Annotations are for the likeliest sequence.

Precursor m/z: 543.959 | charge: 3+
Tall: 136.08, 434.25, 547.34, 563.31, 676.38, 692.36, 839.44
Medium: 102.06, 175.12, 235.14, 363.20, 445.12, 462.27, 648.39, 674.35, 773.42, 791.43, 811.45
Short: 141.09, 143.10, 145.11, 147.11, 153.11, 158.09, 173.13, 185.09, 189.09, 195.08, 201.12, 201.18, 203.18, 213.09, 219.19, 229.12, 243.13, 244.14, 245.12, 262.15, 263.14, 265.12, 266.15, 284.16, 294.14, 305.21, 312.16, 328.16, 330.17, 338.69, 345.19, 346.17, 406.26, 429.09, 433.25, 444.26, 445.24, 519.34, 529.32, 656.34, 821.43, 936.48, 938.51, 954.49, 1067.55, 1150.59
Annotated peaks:
175.12: y1
262.15: y2
363.20: y3
462.27: y4
563.31: y5
692.36: y6
791.43: y7
954.49: y8
434.25: b1
547.34: b2
676.38: b3
839.44: b4
938.51: b5
1067.55: b6
158.09: y1-NH3
244.14: y2-H2O
245.12: y2-NH3
345.19: y3-H2O
346.17: y3-NH3
444.26: y4-H2O
445.24: y4-NH3
674.35: y6-H2O
773.42: y7-H2O
936.48: y8-H2O
529.32: b2-H2O
821.43: b4-H2O
1150.59: b7-H2O
406.26: a1
519.34: a2
648.39: a3
811.45: a4
173.13: internal-TV-CO
189.09: internal-TS
201.12: internal-TV
229.12: internal-VE
235.14: internal-YV-CO
243.13: internal-IE
263.14: internal-YV
312.16: internal-VET-H2O
330.17: internal-VET
102.06: imm. E
136.08: imm. Y
305.21: intact tag
Leading candidate: (+304.21)-EIEYVETVTSR
Probability: 99%
Competing matches: none close
Modifications: an iTRAQ 8-plex tag on the N-terminus; Intensity explained: 91%; Bond coverage: 10 of 10; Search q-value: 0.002; Protein match: BAR/IMD domain-containing adapter protein 2-like 1 (Baiap2l1, Q3KR97); Residues: 160-170; Precursor neutral mass: 1628.855 Da

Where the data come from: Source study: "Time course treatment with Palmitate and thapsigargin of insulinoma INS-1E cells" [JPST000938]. Sampled organism(s): Rattus rattus. Conditions of this sample: material: INS-1E insulinoma cells; strain: INS-1E. Peptides were produced with trypsin as the protease. Instrument: LTQ Orbitrap Velos; fragmentation: HCD.